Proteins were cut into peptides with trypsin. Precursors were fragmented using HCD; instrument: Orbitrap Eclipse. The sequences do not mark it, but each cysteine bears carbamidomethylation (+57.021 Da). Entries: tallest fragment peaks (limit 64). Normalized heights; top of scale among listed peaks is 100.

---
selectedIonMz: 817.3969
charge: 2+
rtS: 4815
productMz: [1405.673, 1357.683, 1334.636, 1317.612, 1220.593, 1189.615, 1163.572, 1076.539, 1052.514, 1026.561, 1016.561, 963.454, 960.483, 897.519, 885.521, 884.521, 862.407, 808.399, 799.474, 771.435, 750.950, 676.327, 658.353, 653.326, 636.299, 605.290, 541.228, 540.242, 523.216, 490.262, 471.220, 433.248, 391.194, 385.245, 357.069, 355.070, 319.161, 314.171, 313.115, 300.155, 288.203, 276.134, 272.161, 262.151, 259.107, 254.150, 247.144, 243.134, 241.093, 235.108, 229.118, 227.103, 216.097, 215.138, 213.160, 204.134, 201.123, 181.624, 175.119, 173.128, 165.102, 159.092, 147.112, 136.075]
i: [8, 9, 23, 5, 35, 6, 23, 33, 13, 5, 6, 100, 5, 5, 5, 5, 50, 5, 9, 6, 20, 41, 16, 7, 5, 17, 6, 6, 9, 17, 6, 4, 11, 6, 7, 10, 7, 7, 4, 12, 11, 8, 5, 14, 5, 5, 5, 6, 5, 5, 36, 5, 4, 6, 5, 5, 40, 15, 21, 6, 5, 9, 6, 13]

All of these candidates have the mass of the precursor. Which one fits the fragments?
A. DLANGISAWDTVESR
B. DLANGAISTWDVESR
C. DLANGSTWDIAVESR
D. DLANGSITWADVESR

Answer: D

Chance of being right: 0.99
What each peak is: immonium W = 159.092; y1+ = 175.119; a2+ = 201.123; int IT = 215.138; b2+ = 229.118; int NGS-H2O = 241.093; int NGS = 259.107; y2+ = 262.151; a3+ = 272.161; b3+ = 300.155; y3+ = 391.194; b5+ = 471.220; y4+ = 490.262; b6-H2O+ = 540.242; b6-NH3+ = 541.228; y5+ = 605.290; b7-H2O+ = 653.326; y6+ = 676.327; y7+ = 862.407; y8+ = 963.454; y9+ = 1076.539; y10+ = 1163.572; y11+ = 1220.593; y12-NH3+ = 1317.612; y12+ = 1334.636; y13+ = 1405.673